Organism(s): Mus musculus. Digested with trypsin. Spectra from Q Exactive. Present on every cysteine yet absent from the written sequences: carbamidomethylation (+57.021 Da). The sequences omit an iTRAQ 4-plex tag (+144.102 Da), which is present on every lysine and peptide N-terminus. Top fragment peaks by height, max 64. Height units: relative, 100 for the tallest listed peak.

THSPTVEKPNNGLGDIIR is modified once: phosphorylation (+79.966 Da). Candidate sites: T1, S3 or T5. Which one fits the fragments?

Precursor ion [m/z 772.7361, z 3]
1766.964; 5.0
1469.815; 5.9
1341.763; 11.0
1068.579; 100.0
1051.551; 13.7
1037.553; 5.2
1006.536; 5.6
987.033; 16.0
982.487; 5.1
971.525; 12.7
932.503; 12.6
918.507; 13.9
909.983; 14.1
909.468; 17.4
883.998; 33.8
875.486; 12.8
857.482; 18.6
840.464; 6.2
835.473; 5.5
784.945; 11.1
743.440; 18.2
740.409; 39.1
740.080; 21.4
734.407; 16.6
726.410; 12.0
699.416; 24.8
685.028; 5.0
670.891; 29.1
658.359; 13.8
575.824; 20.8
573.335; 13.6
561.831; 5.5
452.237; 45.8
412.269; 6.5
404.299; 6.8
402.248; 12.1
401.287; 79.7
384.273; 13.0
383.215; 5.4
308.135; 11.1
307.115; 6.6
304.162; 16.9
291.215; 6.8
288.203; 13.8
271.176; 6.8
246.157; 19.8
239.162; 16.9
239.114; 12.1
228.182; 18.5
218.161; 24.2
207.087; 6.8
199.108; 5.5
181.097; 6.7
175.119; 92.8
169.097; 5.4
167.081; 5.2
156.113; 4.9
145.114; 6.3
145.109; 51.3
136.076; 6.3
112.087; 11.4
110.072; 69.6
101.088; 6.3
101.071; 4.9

Take b1 at 246.157 and b2 at 383.215: this evidence fits S3 and not T1. The site that agrees with y14^2 at 835.473 and y15^2 at 883.998 is S3 and not T5. S3 is the modified position, so the peptide reads THS(ph)PTVEKPNNGLGDIIR.

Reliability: confident, 99%
Annotation:
* 1068.579 = y10
* 175.119 = y1
* 401.287 = y3
* 110.072 = imm(H)
* 145.109 = intact tag
* 452.237 = b3-H3PO4
* 740.409 = precursor-H3PO4^3 isotope
* 883.998 = y15^2
* 670.891 = y11^2
* 699.416 = int PTVEK
* 218.161 = a1
* 740.080 = precursor-H3PO4^3
* 575.824 = b8-H3PO4^2
* 246.157 = b1
* 857.482 = y8
* 743.440 = y7
* 909.468 = b15-H3PO4^2
* 987.033 = y17-H3PO4^2
* 918.507 = y16-H3PO4^2
* 288.203 = y2
* 1051.551 = y10-NH3
* 573.335 = y5
* 875.486 = y15-NH3^2
* 971.525 = y9
* 402.248 = int EK
* 726.410 = y7-NH3
* 112.087 = imm(R-NH3)
* 784.945 = y13^2
* 271.176 = y2-NH3
* 181.097 = int PT-H2O
* 840.464 = y8-NH3
* 1469.815 = y12
* 199.108 = int PT
* 835.473 = y14^2
* 383.215 = b2